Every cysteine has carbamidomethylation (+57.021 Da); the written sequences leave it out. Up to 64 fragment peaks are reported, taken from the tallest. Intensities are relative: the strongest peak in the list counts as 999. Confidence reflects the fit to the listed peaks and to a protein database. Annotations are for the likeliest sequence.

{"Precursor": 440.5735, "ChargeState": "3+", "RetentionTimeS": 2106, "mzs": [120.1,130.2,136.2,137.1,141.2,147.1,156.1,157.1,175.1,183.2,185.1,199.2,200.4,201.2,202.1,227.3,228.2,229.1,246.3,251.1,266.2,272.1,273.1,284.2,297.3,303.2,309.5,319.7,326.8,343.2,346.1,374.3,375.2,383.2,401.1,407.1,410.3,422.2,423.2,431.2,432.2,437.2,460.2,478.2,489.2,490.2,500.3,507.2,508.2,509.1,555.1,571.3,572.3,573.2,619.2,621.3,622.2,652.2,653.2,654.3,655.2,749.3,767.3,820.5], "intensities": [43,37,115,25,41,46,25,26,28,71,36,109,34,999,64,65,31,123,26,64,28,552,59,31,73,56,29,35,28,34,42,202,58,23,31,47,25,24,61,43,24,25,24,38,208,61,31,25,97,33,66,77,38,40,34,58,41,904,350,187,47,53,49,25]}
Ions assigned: y1 +R (175.1), y2 +P (272.1), y4 +LD (500.3), y5 +A (571.3), b4 (437.2), b5 +A (508.2), b6 +L (621.3), b7 +Q (749.3), b8 +A (820.5), b11^2 +LDP (573.2), y1-H2O (157.1), b5 isotope (509.1), y5 isotope (572.3)
Best match: LEHGALQALDPR (95%)
Modifications: none
Elemental formula: C57H94N18O18
Error: -0.5 ppm
Bonds covered: 7 of 11
Neutral mass: 1318.699 Da
Order not fixed by the main ion series: L1-G4, L9-D10

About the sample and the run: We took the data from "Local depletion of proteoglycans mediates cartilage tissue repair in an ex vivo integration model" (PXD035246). Source species: Sus scrofa domesticus. The protease here was trypsin. Spectra from Orbitrap Fusion Lumos, fragmentation method HCD. Fragment masses are of low resolution, good to about 0.5 m/z.